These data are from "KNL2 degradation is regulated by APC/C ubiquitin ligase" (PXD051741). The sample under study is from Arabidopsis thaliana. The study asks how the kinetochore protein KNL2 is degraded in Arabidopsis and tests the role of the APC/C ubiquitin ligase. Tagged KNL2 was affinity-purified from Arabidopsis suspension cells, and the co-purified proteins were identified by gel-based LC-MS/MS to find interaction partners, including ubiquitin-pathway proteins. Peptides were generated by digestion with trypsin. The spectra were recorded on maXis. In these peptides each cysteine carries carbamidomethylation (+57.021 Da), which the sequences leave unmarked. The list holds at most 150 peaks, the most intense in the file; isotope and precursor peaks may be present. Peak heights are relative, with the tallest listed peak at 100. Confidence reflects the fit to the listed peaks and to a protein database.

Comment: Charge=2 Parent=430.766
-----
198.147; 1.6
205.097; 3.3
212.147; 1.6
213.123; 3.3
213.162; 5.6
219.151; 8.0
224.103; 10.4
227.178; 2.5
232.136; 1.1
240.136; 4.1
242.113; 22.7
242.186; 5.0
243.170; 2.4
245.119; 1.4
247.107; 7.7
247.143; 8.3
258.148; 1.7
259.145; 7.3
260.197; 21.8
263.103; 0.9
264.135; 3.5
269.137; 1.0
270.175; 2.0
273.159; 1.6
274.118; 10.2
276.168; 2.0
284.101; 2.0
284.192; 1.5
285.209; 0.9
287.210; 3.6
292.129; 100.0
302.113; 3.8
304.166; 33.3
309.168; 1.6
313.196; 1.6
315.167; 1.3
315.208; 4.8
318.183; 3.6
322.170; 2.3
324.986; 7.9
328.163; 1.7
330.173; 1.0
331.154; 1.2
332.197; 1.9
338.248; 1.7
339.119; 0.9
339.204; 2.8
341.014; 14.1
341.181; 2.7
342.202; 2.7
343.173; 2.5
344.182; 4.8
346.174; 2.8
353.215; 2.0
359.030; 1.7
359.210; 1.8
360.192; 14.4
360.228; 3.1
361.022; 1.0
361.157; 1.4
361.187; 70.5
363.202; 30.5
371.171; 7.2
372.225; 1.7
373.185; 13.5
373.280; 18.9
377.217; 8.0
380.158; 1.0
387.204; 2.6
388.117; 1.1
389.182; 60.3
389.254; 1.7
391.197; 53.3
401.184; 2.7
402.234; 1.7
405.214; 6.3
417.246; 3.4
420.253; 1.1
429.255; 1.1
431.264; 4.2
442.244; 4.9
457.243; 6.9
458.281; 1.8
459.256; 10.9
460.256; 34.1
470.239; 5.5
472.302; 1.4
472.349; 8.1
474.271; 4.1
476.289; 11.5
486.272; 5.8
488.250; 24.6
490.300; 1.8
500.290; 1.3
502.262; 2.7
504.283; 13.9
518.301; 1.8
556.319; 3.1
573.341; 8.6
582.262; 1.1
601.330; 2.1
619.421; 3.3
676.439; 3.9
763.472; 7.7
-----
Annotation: {"224.103": "b3-H2O", "242.113": "b3", "242.186": "y2-H2O", "243.170": "y2-NH3", "260.197": "y2", "274.118": "SGF-H2O internal", "292.129": "SGF internal", "304.166": "GFV internal", "360.228": "FVL internal", "361.187": "a4", "371.171": "b4-H2O", "373.280": "y3", "389.182": "b4", "391.197": "SGFV internal", "417.246": "GFVL internal", "460.256": "a5", "470.239": "b5-H2O", "472.349": "y4", "488.250": "b5", "573.341": "a6", "601.330": "b6", "619.421": "y5", "676.439": "y6", "763.472": "y7"}
Assignment: PSGFVLLK (prob. 0.99)
Monoisotopic mass: 859.5167 Da | Share of listed intensity explained: 62% | Cleavages seen: 6 of 7 | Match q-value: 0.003 | Cleavage: one end was not made by the enzyme | Order taken from the database: L7-K8